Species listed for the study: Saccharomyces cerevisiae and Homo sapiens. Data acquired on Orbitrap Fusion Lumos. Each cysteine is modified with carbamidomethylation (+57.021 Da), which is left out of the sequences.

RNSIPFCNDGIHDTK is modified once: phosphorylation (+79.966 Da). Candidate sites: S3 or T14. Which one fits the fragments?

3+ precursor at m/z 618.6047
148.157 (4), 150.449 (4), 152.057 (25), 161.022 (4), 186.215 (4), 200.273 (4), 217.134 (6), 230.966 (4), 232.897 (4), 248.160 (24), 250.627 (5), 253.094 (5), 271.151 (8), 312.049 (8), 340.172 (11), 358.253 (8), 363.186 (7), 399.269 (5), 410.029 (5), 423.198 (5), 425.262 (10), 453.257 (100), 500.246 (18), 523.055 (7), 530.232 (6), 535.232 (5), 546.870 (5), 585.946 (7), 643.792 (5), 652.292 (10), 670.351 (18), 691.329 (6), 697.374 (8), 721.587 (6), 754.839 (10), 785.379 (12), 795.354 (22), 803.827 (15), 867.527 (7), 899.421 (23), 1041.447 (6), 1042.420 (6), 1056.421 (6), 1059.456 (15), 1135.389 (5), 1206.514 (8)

y2 at 248.160, b6 at 795.354 and y8 at 899.421 can be explained by S3 but not by T14. The modification resides on S3; written in full, RNS[Phospho]IPFCNDGIHDTK.

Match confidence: 99%
Fragment ions: {"248.16": "y2", "363.19": "y3", "500.25": "y4", "250.63": "y4^2+", "670.35": "y6", "785.38": "y7", "899.42": "y8", "1059.46": "y9", "530.23": "y9^2+", "1206.51": "y10", "652.29": "y11^2+", "271.15": "b2", "795.35": "b6", "803.83": "b13^2+", "1041.45": "y9-H2O", "1042.42": "y9-NH3", "340.17": "b3-H3PO4", "453.26": "b4-H3PO4", "697.37": "b6-H3PO4", "754.84": "b13-H3PO4^2+", "585.95": "precursor-H3PO4^3+", "253.09": "internal-HD", "423.20": "internal-DGIH"}